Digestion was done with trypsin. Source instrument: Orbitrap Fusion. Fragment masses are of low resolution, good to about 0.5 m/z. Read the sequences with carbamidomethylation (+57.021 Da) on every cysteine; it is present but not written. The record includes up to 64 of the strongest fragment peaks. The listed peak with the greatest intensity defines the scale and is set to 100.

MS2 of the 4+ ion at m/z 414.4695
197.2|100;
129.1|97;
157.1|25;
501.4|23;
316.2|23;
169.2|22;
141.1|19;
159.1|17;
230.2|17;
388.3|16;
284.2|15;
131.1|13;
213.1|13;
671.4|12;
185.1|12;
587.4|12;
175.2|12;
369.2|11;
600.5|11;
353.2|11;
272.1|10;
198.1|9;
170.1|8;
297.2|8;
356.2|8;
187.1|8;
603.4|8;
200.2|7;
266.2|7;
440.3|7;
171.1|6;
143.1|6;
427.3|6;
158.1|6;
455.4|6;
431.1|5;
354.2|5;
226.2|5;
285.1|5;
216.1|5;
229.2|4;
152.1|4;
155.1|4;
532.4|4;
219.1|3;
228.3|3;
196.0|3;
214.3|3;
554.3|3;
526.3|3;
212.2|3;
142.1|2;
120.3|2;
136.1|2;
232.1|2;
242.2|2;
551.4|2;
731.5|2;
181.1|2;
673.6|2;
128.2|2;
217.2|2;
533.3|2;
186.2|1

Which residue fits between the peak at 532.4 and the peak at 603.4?
Observed difference: 71.0. Matching residue: alanine (A). Residue mass: 71.0.

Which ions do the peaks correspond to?
120.3	imm. F
129.1	a1+
136.1	imm. Y
157.1	y1-H2O+
175.2	y1+
185.1	y3++
356.2	b3+
369.2	y3+
455.4	b4+
532.4	y4+
533.3	y4+ iso1
554.3	b5+
603.4	y5+

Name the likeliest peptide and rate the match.
RQAVVVFDHAYHGR
Certainty: 0.99

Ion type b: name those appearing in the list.
b3, b4 and b5.

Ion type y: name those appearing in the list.
y1, y3, y4 and y5.

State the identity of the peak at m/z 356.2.
m/z 356.2 is labelled b3+, which refers to the first 3 residues (RQA), charge 1+.

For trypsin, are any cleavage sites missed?
1, namely after R1.